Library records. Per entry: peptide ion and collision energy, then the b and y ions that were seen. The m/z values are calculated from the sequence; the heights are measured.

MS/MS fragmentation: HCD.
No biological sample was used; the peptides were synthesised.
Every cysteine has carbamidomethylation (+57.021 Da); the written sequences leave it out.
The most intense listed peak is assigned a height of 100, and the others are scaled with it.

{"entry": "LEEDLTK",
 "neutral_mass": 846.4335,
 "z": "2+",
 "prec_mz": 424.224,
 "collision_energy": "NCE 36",
 "data": [[147.11,46,"y1"],[243.13,20,"b2"],[248.16,100,"y2"],[361.24,38,"y3"],[372.18,1,"b3"],[476.27,24,"y4"],[487.20,7,"b4"],[605.31,35,"y5"],[734.36,37,"y6"]]}

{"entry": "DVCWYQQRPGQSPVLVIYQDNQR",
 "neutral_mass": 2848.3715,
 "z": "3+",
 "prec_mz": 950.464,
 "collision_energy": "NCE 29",
 "data": [[175.12,8,"y1"],[215.10,13,"b2"],[375.13,56,"b3"],[417.22,27,"y3"],[468.73,3,"y7++"],[532.25,16,"y4"],[561.21,12,"b4"],[660.31,27,"y5"],[672.87,7,"y11++"],[724.28,8,"b5"],[753.33,7,"b12++"],[801.86,3,"b13++"],[823.37,92,"y6"],[851.39,11,"b14++"],[852.33,4,"b6"],[857.45,22,"y15++"],[907.94,12,"b15++"],[935.50,42,"y16++"],[936.45,100,"y7"],[957.47,10,"b16++"],[980.39,3,"b7"],[999.53,28,"y17++"],[1035.52,61,"y8"],[1063.56,50,"y18++"],[1136.49,42,"b8"],[1145.09,87,"y19++"],[1148.61,35,"y9"],[1238.13,48,"y20++"],[1247.67,7,"y10"],[1318.15,20,"y21++"],[1344.73,27,"y11"],[1418.63,9,"b11"],[1431.76,9,"y12"],[1505.66,11,"b12"],[1713.89,5,"y15"]]}

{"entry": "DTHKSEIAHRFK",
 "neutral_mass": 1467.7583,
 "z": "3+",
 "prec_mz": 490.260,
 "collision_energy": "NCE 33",
 "data": [[147.11,10,"y1"],[217.08,16,"b2"],[294.17,44,"y4++"],[329.69,37,"y5++"],[349.66,11,"b6++"],[354.14,17,"b3"],[386.23,29,"y6++"],[406.20,10,"b7++"],[441.72,2,"b8++"],[450.28,25,"y3"],[450.76,5,"y7++"],[482.24,19,"b4"],[494.27,57,"y8++"],[510.25,3,"b9++"],[558.32,100,"y9++"],[587.34,92,"y4"],[626.85,58,"y10++"],[658.38,86,"y5"],[661.83,10,"b11++"],[698.31,23,"b6"],[771.46,13,"y6"],[811.39,6,"b7"],[882.43,4,"b8"],[900.51,4,"y7"],[987.54,21,"y8"],[1115.63,4,"y9"]]}